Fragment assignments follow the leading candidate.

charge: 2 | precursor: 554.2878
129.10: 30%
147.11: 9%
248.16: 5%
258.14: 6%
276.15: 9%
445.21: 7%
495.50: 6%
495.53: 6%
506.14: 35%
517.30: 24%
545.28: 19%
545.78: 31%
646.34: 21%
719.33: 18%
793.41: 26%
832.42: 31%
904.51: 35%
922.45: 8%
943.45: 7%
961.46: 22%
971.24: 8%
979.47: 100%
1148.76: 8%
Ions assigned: 129.10 = y1-H2O, 147.11 = y1, 258.14 = y2-H2O, 276.15 = y2, 445.21 = b4-NH3, 517.30 = y5, 545.28 = precursor-H2O 2+, 545.78 = precursor-NH3 2+, 646.34 = y6, 719.33 = b7, 793.41 = y7, 832.42 = b8, 922.45 = y8, 943.45 = b9-H2O, 961.46 = b9, 979.47 = y9
Candidate peptides:
1. KGEFEAGLEK [99%]
Formula: C49H78N12O17; Error: +0.2 ppm; Explained intensity: 78%; Backbone bonds with an ion: 8 of 9; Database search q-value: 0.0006; Protein match: Eukaryotic peptide chain release factor GTP-binding subunit (SS50377_16938, V6LR73); Protein positions: 234-243; Measured neutral mass: 1106.561 Da

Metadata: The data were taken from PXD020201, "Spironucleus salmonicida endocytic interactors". Sample: Spironucleus salmonicida. Sample conditions: extract: native anti-HA co-immunoprecipitation eluate. Digestion enzyme: trypsin. Data acquired on Orbitrap Fusion Lumos.